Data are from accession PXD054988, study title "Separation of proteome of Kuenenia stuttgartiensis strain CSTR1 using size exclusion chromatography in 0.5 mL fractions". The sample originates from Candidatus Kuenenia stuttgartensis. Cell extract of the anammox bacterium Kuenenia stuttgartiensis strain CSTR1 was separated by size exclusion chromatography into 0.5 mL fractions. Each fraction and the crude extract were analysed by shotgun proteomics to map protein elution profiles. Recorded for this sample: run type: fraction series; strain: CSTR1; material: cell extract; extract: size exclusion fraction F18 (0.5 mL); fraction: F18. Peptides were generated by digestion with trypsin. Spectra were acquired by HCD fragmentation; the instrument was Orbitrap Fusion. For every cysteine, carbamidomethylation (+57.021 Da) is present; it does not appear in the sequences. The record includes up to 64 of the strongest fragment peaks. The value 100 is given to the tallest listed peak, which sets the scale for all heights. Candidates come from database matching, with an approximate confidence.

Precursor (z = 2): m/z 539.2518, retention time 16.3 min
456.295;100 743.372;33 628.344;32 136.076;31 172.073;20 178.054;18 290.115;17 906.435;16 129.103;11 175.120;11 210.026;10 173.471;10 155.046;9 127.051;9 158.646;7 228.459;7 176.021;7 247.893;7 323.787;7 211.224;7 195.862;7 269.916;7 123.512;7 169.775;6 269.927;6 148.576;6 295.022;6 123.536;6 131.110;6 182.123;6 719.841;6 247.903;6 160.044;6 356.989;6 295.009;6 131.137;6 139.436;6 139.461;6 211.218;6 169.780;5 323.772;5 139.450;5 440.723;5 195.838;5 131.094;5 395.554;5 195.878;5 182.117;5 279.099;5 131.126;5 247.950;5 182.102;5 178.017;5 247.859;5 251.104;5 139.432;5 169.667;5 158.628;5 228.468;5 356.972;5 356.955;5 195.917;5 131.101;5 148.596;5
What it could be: {"GNYDGDPALR": "confident, 99%"}
Modifications: none
Elemental formula: C45H68N14O17
Calculated mass: 1076.4887 Da
Mass error: +0.3 ppm
Bonds covered: 5 of 9
From protein: GTP cyclohydrolase I (folE, Q1Q0A8)
Location: 193-202
Neutral mass: 1076.489 Da
Order not shown by the fragments: G1-N2, G5-D6, P7-L9
Labelled peaks: Y immonium 136.08, b2-NH3 155.05, b2 172.07, y1 175.12, internal YD-CO 251.10, internal YD 279.10, y4 456.30, y6 628.34, y7 743.37, y8 906.44